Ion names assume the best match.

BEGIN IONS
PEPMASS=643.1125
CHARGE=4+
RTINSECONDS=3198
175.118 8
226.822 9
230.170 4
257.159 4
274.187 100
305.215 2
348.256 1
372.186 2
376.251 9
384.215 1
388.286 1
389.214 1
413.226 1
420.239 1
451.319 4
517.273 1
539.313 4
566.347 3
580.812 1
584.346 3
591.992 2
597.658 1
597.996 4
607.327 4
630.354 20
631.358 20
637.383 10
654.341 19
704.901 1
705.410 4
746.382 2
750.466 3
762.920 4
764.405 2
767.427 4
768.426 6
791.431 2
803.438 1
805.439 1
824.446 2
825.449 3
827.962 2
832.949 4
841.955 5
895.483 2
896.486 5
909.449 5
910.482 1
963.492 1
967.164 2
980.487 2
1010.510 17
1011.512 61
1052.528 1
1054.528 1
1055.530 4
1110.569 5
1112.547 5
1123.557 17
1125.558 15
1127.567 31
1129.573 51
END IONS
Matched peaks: 451.319 (y1), 566.347 (y2), 637.383 (y3), 750.466 (y4), 580.812 (y8++), 420.239 (b1), 584.346 (b5++), 705.410 (b7++), 762.920 (b8++), 791.431 (b9++), 841.955 (b10++), 910.482 (b11++), 607.327 (b11+++), 832.949 (b10-H2O++), 305.215 (cleaved tag)
Top candidate: [TMTpro]-DSVEK[TMTpro]IEN[Deamidated]GTHIADK[TMTpro]
Posterior probability: 0.90
Calculated monoisotopic mass: 2568.4217 Da
Error: -0.3 ppm
Explained intensity: 10%
Backbone bonds with an ion: 10 of 14
Protein: Chemotaxis protein (Bd0663, Q6MQ24)
Organism: Bdellovibrio bacteriovorus
Residues the ladder does not order: S2-K5, I6-E7

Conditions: The enzyme used for digestion was trypsin. The measurements were made on Orbitrap Fusion Lumos.